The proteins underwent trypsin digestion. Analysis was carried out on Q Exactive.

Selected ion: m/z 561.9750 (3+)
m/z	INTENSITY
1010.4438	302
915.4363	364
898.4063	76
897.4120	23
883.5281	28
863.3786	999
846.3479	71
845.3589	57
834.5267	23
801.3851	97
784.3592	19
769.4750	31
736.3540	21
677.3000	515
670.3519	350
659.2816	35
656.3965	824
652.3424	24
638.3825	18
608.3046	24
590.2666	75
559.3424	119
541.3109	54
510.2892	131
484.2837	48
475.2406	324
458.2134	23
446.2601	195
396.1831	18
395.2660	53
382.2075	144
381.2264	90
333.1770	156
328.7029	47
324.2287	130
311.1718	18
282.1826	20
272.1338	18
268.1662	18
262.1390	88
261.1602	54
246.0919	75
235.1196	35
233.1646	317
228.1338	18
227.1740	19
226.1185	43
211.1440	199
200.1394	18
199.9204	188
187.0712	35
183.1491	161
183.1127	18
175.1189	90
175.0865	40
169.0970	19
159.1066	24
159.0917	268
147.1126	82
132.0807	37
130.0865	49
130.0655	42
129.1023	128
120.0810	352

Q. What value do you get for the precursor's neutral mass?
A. Neutral mass = 3 × (m/z − 1.00728) = 1682.903 Da.

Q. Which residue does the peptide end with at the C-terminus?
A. Lysine, written K.

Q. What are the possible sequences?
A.
* KQGGLGEMNIPLLADK | 99%

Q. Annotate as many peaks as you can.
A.
y_1 147.1126
y_2 262.1390
y_3 333.1770
y_4 446.2601
y_5 559.3424
y_6 656.3965
y_6(2+) 328.7029
y_7 769.4750
y_8 883.5281
b_5 484.2837
b_6 541.3109
b_7 670.3519
b_8 801.3851
b_9 915.4363
b_9(2+) 458.2134
y_1-18 129.1023
y_1-17 130.0865
y_6-18 638.3825
b_2-18(2+) 120.0810
b_7-18 652.3424
b_8-17 784.3592
b_9-18 897.4120
b_9-17 898.4063
internal GGL 228.1338
internal IPL 324.2287
internal PLLA 395.2660
internal PLLAD 510.2892
Likely interfering peptide: IFWSDWNR, charge 2, m/z 562.27; its peaks: y_1 175.1189, b_2 261.1602, y_3 475.2406, y_4 590.2666, y_5 677.3000, y_6 863.3786, y_7 1010.4438